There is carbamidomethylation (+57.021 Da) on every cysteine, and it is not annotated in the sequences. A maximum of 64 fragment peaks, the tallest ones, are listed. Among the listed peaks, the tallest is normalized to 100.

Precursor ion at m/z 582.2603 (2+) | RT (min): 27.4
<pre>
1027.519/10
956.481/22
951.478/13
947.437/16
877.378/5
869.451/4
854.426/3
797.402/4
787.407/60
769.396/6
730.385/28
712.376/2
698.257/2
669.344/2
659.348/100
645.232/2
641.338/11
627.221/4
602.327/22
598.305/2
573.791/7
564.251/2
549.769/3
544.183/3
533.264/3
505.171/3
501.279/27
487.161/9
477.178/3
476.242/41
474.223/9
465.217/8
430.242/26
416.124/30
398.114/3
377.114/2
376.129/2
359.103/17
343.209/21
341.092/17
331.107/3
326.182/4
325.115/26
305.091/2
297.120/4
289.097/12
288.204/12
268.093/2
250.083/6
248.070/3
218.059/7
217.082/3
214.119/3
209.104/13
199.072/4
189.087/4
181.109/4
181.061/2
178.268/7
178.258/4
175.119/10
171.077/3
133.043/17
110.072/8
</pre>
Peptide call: ESCGAGTASPAR
Reliability: high
Modified residues: only the fixed ones
Molecular formula: C44H74N16O19S
Calculated monoisotopic mass: 1162.5037 Da
Intensity explained: 66%
Bonds covered: 9 of 11
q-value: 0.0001
Species: Rhizobium etli
Order not fixed by the main ion series: E1-S2, P10-A11
Peak identities:
<pre>
1027.519/10 = ?
956.481/22 = ?
951.478/13 = ?
947.437/16 = y10
877.378/5 = ?
869.451/4 = ?
854.426/3 = ?
797.402/4 = ?
787.407/60 = y9
769.396/6 = y9-18
730.385/28 = y8
712.376/2 = y8-18
698.257/2 = ?
669.344/2 = ?
659.348/100 = y7
645.232/2 = b7-18
641.338/11 = y7-18
627.221/4 = ?
602.327/22 = y6
598.305/2 = ?
573.791/7 = ?
564.251/2 = ?
549.769/3 = ?
544.183/3 = b6-18
533.264/3 = ?
505.171/3 = b5
501.279/27 = y5
487.161/9 = b5-18
477.178/3 = a5
476.242/41 = ?
474.223/9 = y10^2
465.217/8 = y10-18^2
430.242/26 = y4
416.124/30 = b4-18
398.114/3 = ?
377.114/2 = b3
376.129/2 = int(SCGA)
359.103/17 = b3-18
343.209/21 = y3
341.092/17 = ?
331.107/3 = ?
326.182/4 = y3-17
325.115/26 = ?
305.091/2 = int(SCG)
297.120/4 = ?
289.097/12 = int(CGA)
288.204/12 = ?
268.093/2 = ?
250.083/6 = ?
248.070/3 = int(SC)
218.059/7 = int(CG)
217.082/3 = b2
214.119/3 = ?
209.104/13 = ?
199.072/4 = b2-18
189.087/4 = a2
181.109/4 = ?
181.061/2 = ?
178.268/7 = ?
178.258/4 = ?
175.119/10 = y1
171.077/3 = ?
133.043/17 = imm. C(cam)
110.072/8 = ?
</pre>
Probable second peptide in the scan: VNPGGAAQSAHR (2+), giving b2 214.119, y5 598.305, y6 669.344, y8 797.402, y9 854.426, y10 951.478

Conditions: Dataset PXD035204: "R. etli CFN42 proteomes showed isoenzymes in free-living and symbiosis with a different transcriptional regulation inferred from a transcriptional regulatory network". The sample was taken from Rhizobium etli CFN 42. Sample details: strain: CFN42; material: free-living cells; setting: free-living culture; time: 6 h growth; medium: minimal medium with ammonium chloride and succinate. Digestion: trypsin. Tandem mass spectra were obtained on LTQ by means of HCD fragmentation.